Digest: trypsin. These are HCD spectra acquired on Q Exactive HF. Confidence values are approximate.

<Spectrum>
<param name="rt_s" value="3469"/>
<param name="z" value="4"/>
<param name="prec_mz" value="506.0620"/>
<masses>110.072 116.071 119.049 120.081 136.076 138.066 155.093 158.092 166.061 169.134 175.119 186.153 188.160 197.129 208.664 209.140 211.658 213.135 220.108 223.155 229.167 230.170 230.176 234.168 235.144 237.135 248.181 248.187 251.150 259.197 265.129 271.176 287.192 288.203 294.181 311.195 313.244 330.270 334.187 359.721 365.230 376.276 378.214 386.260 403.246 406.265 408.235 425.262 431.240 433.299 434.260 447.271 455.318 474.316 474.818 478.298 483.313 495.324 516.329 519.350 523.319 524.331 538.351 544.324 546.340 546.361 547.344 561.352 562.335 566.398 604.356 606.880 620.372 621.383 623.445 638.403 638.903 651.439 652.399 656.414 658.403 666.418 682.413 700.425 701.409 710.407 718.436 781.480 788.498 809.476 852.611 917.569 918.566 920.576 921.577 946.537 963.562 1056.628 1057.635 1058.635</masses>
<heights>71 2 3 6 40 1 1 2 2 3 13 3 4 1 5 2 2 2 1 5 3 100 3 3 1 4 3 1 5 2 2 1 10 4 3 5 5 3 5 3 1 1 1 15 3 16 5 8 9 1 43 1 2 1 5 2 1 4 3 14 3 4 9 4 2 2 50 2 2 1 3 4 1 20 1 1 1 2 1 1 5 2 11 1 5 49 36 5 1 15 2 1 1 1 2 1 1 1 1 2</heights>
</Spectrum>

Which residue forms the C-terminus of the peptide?
Arginine [R].

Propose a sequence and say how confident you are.
[TMT6plex]-GFIYVHK[TMT6plex]PPVHIR, 0.99

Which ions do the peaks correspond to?
m/z 175.119: y1
m/z 288.203: y2
m/z 425.262: y3
m/z 213.135: y3^2
m/z 524.331: y4
m/z 621.383: y5
m/z 311.195: y5^2
m/z 718.436: y6
m/z 359.721: y6^2
m/z 538.351: y7^2
m/z 606.880: y8^2
m/z 656.414: y9^2
m/z 287.192: b1
m/z 434.260: b2
m/z 547.344: b3
m/z 710.407: b4
m/z 809.476: b5
m/z 946.537: b6
m/z 652.399: b7^2
m/z 158.092: y1-17
m/z 271.176: y2-17
m/z 408.235: y3-17
m/z 604.356: y5-17
m/z 701.409: y6-17
m/z 259.197: a1
m/z 406.265: a2
m/z 519.350: a3
m/z 682.413: a4
m/z 781.480: a5
m/z 169.134: PV-28 internal
m/z 197.129: PV internal
m/z 209.140: VH-28 internal
m/z 223.155: HI-28 internal
m/z 237.135: VH internal
m/z 251.150: HI internal
m/z 294.181: PPV internal
m/z 334.187: PVH internal
m/z 431.240: PPVH internal
m/z 447.271: PVHI internal
m/z 455.318: K[TMT6plex]P internal
m/z 495.324: HK[TMT6plex] internal
m/z 544.324: PPVHI internal
m/z 651.439: K[TMT6plex]PPV internal
m/z 110.072: immonium H
m/z 120.081: immonium F
m/z 136.076: immonium Y
m/z 230.170: cleaved tag

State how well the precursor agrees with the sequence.
m/z calculated: 506.0608. Resulting error: +2.4 ppm.

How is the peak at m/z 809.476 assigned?
It is b5 at m/z 809.476: the first 5 residues (GFIYV), charge 1+.

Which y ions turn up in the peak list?
y1, y2, y3, y4, y5, y6, y7, y8 and y9.

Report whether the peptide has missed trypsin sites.
None were missed.